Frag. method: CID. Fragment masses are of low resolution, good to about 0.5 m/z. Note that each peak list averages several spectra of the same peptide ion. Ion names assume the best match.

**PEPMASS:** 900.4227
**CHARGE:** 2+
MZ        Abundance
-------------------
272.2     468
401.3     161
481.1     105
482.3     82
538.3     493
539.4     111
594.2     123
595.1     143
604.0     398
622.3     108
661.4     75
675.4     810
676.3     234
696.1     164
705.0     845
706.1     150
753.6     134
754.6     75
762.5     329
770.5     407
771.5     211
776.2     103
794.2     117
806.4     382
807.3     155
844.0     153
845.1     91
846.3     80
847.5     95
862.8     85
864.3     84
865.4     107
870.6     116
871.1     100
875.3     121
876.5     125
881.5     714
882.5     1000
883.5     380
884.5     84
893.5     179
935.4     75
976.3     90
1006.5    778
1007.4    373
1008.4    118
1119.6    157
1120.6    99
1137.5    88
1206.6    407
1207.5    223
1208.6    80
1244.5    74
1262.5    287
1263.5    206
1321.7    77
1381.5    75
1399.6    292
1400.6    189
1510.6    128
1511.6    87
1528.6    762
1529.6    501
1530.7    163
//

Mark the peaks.
| m/z | ion |
|---|---|
| 272.2 | y2 |
| 401.3 | y3 |
| 538.3 | y4 |
| 675.4 | y5 |
| 806.4 | y6 |
| 893.5 | y7 |
| 1006.5 | y8 |
| 1119.6 | y9 |
| 1206.6 | y10 |
| 604.0 | y10^2 |
| 1321.7 | y11 |
| 661.4 | y11^2 |
| 705.0 | y12^2 |
| 762.5 | y13^2 |
| 844.0 | y14^2 |
| 594.2 | b5 |
| 1262.5 | b11 |
| 1399.6 | b12 |
| 1528.6 | b13 |
| 1244.5 | b11-18 |
| 1381.5 | b12-18 |
| 1510.6 | b13-18 |
| 539.4 | y4 13C |
| 676.3 | y5 13C |
| 807.3 | y6 13C |
| 1007.4 | y8 13C |
| 1120.6 | y9 13C |
| 1207.5 | y10 13C |
| 1263.5 | b11 13C |
| 1400.6 | b12 13C |
| 1511.6 | b13-18 13C |
| 1529.6 | b13 13C |

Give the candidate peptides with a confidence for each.
IYDSDSILSMHHEPR
Match confidence: 0.99